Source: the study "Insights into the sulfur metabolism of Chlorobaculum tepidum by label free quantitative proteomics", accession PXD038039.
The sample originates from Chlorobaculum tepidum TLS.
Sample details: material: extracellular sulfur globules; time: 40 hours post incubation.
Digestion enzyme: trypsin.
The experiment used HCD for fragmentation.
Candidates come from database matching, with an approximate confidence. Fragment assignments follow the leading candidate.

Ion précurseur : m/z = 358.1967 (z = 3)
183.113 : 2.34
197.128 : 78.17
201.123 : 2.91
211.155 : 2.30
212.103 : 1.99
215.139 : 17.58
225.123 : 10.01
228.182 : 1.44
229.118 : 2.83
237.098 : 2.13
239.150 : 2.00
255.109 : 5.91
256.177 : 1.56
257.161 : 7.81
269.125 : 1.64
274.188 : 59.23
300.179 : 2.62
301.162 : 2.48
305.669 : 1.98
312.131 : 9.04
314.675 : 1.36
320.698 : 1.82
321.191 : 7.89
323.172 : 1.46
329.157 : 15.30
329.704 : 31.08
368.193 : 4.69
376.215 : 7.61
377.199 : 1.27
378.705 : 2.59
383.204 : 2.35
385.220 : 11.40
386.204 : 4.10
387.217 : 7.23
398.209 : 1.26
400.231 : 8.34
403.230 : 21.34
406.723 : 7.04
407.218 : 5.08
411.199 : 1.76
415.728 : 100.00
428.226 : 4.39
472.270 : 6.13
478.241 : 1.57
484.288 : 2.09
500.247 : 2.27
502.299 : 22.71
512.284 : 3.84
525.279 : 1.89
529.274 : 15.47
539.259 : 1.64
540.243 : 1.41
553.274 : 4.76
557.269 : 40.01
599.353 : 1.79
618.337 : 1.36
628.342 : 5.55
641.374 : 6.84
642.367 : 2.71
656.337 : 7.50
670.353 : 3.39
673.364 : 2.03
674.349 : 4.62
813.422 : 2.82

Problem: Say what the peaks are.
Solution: 274.188 -> y2 | 403.230 -> y3 | 502.299 -> y4 | 329.704 -> y5²⁺ | 387.217 -> y6²⁺ | 415.728 -> y7²⁺ | 472.270 -> y8²⁺ | 670.353 -> b6 | 256.177 -> y2-H2O | 257.161 -> y2-NH3 | 385.220 -> y3-H2O | 386.204 -> y3-NH3 | 484.288 -> y4-H2O | 641.374 -> y5-NH3 | 320.698 -> y5-H2O²⁺ | 321.191 -> y5-NH3²⁺ | 378.705 -> y6-NH3²⁺ | 813.422 -> y7-NH3 | 406.723 -> y7-H2O²⁺ | 407.218 -> y7-NH3²⁺ | 225.123 -> b2-H2O | 553.274 -> b5-H2O | 215.139 -> a2 | 201.123 -> internal-VE-CO | 229.118 -> internal-VE | 329.157 -> internal-GDR | 428.226 -> internal-GDRV | 500.247 -> internal-DRVE

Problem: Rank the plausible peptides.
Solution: ELGDRVEVR (confidence 0.99)